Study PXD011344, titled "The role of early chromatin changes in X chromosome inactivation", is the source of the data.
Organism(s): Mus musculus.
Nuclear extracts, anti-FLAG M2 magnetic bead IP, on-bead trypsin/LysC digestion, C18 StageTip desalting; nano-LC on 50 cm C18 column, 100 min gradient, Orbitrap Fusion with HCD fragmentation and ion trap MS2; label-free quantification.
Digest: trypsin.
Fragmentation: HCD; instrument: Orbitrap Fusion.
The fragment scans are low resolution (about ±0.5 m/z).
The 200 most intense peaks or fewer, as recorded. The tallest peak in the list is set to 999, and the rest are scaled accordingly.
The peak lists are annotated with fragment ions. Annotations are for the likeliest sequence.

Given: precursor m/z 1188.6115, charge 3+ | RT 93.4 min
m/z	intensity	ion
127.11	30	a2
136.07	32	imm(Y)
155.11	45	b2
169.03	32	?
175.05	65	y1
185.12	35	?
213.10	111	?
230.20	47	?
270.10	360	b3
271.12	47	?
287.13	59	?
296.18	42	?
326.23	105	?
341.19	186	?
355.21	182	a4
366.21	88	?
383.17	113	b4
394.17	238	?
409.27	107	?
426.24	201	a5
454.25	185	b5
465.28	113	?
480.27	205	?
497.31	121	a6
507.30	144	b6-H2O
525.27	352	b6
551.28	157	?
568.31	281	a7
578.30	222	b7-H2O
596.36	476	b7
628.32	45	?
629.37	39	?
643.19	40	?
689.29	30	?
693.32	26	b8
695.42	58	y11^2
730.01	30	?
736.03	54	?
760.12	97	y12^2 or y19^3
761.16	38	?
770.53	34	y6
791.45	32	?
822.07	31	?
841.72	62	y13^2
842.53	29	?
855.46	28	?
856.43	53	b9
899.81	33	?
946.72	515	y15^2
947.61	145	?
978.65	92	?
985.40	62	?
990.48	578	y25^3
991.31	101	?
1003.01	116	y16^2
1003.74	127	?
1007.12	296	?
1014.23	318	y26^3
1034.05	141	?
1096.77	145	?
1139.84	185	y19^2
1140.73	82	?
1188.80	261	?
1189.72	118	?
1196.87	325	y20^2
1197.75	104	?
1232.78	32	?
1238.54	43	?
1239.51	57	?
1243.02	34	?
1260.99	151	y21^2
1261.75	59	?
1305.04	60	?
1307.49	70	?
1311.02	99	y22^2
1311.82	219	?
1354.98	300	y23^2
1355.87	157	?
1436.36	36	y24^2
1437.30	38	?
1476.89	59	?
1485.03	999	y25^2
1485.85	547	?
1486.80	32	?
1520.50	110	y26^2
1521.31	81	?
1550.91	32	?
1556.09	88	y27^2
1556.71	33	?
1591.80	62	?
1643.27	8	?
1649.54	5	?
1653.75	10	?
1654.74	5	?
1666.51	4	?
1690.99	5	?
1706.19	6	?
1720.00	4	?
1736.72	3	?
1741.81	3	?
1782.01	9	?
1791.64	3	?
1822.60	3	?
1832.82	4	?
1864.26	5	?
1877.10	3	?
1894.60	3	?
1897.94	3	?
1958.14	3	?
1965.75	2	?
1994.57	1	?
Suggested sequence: GPDLAAAPYSTQNSSVLPLYENTFQELQVVRR
Reliability: confident
Mods: none
Precursor error: +2.0 ppm
Intensity explained: 56%
Cleavages seen: 18 of 31
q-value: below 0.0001
Protein: Protein ITPRID2 (Itprid2, Q922B9)
Residues: 931-962
Taxon: Mus musculus
Observed mass: 3562.813 Da
Stretches of unproven order: G1-P2, S14-V16, P18-L19, Y20-E21, N22-E26, L27-R31